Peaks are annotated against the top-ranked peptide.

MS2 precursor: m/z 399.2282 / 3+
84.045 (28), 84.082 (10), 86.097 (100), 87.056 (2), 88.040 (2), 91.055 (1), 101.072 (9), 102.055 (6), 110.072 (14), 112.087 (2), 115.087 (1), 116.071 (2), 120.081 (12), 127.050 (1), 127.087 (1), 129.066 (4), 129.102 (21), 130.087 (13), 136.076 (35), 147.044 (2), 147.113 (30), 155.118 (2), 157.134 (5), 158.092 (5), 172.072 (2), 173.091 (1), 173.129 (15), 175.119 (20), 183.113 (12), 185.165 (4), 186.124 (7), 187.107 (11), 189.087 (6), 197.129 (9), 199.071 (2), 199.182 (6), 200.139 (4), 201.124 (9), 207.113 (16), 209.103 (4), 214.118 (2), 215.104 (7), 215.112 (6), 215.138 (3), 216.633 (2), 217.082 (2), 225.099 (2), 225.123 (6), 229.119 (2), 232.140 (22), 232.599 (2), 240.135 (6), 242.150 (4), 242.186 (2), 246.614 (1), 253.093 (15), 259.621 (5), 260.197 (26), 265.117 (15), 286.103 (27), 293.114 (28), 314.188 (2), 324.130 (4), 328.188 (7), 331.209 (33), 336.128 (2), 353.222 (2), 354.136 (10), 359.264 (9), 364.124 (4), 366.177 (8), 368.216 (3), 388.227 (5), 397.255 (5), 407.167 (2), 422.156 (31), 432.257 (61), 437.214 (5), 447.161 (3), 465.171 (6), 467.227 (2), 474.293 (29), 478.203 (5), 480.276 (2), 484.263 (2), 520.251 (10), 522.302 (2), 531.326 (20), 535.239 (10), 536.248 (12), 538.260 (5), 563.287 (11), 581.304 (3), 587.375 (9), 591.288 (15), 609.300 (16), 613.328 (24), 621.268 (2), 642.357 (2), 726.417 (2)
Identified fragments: {"86.097": "imm L/I", "147.113": "y1", "474.293": "y4", "260.197": "y2", "129.102": "y1-18", "609.300": "b6", "591.288": "b6-18", "110.072": "imm H", "130.087": "y1-17", "520.251": "b5-18", "84.082": "imm K-17", "359.264": "y3", "587.375": "y5", "201.124": "a2", "366.177": "b3", "328.188": "LDV internal", "437.214": "b4", "538.260": "b5", "324.130": "DHA internal", "581.304": "a6", "229.119": "b2", "242.186": "y2-18", "88.040": "imm D"}
Peptide call: LDHATALDVLK
Confidence in the match: 0.99
Modified residues: none; Chemical formula: C53H90N14O17; Monoisotopic mass: 1194.6608 Da; Error: +1.6 ppm; Explained intensity: 34%; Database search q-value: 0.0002; Neutral mass: 1194.663 Da

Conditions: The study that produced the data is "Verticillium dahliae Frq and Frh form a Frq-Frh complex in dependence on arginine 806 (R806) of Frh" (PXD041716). The sample was taken from Verticillium dahliae JR2. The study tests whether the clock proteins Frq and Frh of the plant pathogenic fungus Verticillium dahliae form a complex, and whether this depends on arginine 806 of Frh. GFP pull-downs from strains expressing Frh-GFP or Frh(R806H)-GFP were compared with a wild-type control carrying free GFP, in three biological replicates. Experimental condition: strain: JR2; material: mycelium; medium: simulated xylem medium; time: 2 days; extract: GFP pull-down eluate. Digestion enzyme: trypsin. These spectra were measured on Q Exactive HF. Peaks come from MaxQuant's processed lists, in which most multiply charged fragments are given as 1+.